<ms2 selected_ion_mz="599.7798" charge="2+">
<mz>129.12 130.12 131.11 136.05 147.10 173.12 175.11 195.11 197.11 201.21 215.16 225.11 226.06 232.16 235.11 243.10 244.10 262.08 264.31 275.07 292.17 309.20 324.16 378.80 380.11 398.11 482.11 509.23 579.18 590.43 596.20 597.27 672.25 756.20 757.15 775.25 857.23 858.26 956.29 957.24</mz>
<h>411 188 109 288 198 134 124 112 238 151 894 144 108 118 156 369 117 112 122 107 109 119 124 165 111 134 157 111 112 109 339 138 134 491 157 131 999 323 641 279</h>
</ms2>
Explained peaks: {"y1 +R": 175.11, "y2 +G": 232.16, "y4 +SY": 482.11, "y5 +N": 596.20, "y6 +C(+57.02)": 756.20, "y6(2+)": 378.80, "y7 +T": 857.23, "y8 +V": 956.29, "b2 +EI": 243.10, "y5-NH3": 579.18, "b2-H2O": 225.11, "b3-H2O": 324.16, "a2": 215.16, "Imm-Y": 136.05, "y5 13C": 597.27, "y6 13C": 757.15, "y7 13C": 858.26, "y8 13C": 957.24}
Match: EIVTC(+57.02)NSYGR, probability 0.99
Precursor mass error: +0.2 ppm; Cleavages seen: 7 of 9; Stretches of unproven order: E1-I2, S7-Y8

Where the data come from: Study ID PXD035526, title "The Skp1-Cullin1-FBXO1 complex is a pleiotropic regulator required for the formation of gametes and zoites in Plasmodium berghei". The sample originates from Plasmodium berghei anka. The study examines the role of the SKP1/Cullin1/FBXO1 E3 ubiquitin ligase complex across Plasmodium berghei development. These runs are anti-HA co-immunoprecipitations of HA-tagged complex components (for example RBX1, SKP1, FBXO1, FBXL2, CDPK1) from purified gametocytes or ookinetes, compared with untagged wild-type controls, to identify interacting proteins. Conditions of this sample: strain: ANKA; extract: anti-HA co-immunoprecipitation. The fragment scans are low resolution (about ±0.5 m/z).